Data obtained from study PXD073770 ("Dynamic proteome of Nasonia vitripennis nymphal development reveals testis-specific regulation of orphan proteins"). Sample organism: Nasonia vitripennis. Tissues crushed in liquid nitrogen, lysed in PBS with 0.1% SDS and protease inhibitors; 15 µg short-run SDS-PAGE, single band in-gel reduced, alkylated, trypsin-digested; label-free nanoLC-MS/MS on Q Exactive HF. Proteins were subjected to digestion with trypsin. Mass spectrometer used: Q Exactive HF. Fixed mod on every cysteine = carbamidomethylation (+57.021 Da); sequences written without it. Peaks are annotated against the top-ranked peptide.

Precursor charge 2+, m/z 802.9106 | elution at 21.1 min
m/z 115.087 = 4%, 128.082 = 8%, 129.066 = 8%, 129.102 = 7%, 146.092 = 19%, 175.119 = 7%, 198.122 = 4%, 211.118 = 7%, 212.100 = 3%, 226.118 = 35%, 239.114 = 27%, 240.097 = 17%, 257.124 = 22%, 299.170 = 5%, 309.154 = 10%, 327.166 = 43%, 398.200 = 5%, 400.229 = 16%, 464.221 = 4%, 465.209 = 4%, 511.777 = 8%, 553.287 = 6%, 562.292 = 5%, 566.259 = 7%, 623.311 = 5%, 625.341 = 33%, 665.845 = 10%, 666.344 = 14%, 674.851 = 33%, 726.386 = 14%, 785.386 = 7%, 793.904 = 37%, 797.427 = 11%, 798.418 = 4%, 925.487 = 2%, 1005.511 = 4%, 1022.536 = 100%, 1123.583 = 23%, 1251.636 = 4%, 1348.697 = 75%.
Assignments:
mz,ion
175.119,y1 +R
400.229,y3 +PQ
625.341,y5 +PQ
726.386,y6 +T
797.427,y7 +A
925.487,y8 +Q
1022.536,y9 +P
511.777,y9 2+
1123.583,y10 +T
562.292,y10 2+
1251.636,y11 +Q
1348.697,y12 +P
674.851,y12 2+
257.124,b2 +QQ
1005.511,y9-NH3
553.287,y10-H2O 2+
665.845,y12-H2O 2+
666.344,y12-NH3 2+
239.114,b2-H2O
240.097,b2-NH3
464.221,b4-H2O
465.209,b4-NH3
566.259,b5-NH3
793.904,prec-H2O 2+
198.122,QP-CO internal
226.118,QP internal
309.154,PQT-H2O internal
327.166,PQT internal
398.200,TPQA internal
623.311,PQTPQA internal
Top candidate: QQPQTPQATPQPQR (near certain)
Modifications: none
Error: -0.0 ppm
Share of listed intensity explained: 89%
Backbone bonds with an ion: 10 of 13
Observed mass: 1603.807 Da
Residues the ladder does not order: P10-Q11, P12-Q13